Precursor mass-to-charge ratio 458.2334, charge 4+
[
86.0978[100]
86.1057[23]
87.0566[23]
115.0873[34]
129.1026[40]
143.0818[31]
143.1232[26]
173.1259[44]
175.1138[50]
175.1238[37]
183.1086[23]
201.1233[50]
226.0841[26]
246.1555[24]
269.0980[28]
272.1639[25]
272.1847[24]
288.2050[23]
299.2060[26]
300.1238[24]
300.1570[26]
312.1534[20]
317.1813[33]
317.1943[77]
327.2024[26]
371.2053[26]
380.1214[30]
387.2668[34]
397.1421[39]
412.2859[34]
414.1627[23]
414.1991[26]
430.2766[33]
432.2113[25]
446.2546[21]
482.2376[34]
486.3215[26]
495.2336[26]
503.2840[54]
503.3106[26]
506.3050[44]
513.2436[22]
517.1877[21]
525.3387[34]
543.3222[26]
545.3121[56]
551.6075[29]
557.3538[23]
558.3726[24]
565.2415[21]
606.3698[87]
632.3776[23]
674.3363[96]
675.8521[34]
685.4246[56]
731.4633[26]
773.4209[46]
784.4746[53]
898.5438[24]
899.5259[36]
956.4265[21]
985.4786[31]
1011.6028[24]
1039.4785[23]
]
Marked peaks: 86.0978 = immonium L/I, 87.0566 = immonium N, 129.1026 = a2+, 246.1555 = y2+, 299.2060 = a4+, 300.1570 = DIA internal, 317.1943 = y3+, 327.2024 = b4+, 430.2766 = y4+, 545.3121 = y5+, 674.3363 = y6+, 773.4209 = y7+, 985.4786 = y9-H2O+
Hits:
- GVGIISEGNETVEDIAAR [0.90]
Matched intensity: 27%
Cleavages seen: 7 of 17
Precursor neutral mass: 1828.904 Da
Order not shown by the fragments: G1-I4, I5-T11, A17-R18

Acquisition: This sample is of Homo sapiens origin. Enzyme used for proteolysis: trypsin. Mass spectrometer: TripleTOF 5600.